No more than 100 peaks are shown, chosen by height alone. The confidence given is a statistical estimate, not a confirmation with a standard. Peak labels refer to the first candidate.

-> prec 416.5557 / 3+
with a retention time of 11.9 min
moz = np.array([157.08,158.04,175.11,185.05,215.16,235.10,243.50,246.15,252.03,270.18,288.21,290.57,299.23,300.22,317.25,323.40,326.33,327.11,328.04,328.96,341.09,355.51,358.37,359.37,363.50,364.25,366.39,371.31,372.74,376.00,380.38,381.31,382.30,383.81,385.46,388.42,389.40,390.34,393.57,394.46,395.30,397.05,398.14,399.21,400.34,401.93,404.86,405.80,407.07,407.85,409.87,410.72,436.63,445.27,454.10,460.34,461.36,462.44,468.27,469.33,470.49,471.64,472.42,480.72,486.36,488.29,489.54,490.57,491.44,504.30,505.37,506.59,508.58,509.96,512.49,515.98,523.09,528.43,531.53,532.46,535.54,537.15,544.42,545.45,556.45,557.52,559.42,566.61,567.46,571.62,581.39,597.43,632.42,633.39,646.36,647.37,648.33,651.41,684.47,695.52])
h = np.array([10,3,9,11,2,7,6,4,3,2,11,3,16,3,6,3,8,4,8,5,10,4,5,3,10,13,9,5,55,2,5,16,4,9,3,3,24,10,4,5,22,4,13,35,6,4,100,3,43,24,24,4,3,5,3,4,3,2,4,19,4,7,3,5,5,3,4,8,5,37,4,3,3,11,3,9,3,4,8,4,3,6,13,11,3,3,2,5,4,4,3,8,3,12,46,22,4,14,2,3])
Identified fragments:
m/z 157.08: y1-H2O
m/z 175.11: y1
m/z 288.21: y2
m/z 299.23: b5^2
m/z 326.33: y5^2
m/z 341.09: b3
m/z 372.74: b6^2
m/z 469.33: b4
m/z 470.49: b4 13C
m/z 504.30: y4
m/z 505.37: y4 13C
m/z 597.43: b5
m/z 651.41: y5
Suggested sequence: RLAQQM[Oxidation]SEIR, probability 99%
PTMs: oxidation on M6 | Chemical formula: C50H90N18O17S | Calculated mass: 1246.6452 Da | Precursor error: +0.1 ppm | Matched intensity: 22% | Cleavages seen: 6 of 9 | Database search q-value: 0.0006 | Observed mass: 1246.645 Da

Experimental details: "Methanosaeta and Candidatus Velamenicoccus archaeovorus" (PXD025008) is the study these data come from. Experimental condition: run type: fraction series; organism: Methanosaeta and Candidatus Velamenicoccus archaeovorus (enrichment culture); material: cells; medium: methanogenic medium with limonene as carbon source; fraction: gel slice 10. The protease here was trypsin. The fragmentation method was CID, and the measurements were made on LTQ Orbitrap Velos. Fragments were measured at unit resolution, so match them within 0.5 m/z.